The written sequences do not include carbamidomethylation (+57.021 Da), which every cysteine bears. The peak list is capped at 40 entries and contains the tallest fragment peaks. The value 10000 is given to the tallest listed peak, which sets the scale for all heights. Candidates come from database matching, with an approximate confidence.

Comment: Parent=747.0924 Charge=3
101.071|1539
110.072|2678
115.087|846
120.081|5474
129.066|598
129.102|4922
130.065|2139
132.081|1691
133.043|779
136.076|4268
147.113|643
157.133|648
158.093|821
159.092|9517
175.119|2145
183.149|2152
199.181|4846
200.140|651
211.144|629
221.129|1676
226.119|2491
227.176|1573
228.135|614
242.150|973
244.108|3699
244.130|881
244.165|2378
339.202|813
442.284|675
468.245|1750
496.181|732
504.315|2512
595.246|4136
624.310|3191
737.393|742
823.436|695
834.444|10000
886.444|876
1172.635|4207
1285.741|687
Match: LLGWIQ[+0.9840]NKLPQLPITNFSR (confidence 0.45) / LLGWIQN[+0.9840]KLPQLPITNFSR (confidence 0.40)
Too few site-determining ions to place the modification firmly.
Fragment ions (top candidate): 175.12 = y1 +R, 624.31 = y5, 737.39 = y6 +I, 834.44 = y7 +P, 1172.64 = y10 +PQL, 1285.74 = y11 +L, 227.18 = b2 +LL, 158.09 = y1-NH3, 199.18 = a2, 183.15 = internal-LP-CO, 211.14 = internal-LP, 226.12 = internal-PQ, 242.15 = internal-QL, 244.11 = internal-GW, 339.20 = internal-LPQ, 101.07 = immonium Q, 120.08 = immonium F, 159.09 = immonium W

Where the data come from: The sample was obtained from Homo sapiens. Conditions of this sample: material: primary fibroblasts; treatment: interleukin 1-beta; extract: cytoplasmic fraction; method: Q Exactive, data-dependent, label-free. Enzyme: trypsin. Fragmentation type: HCD.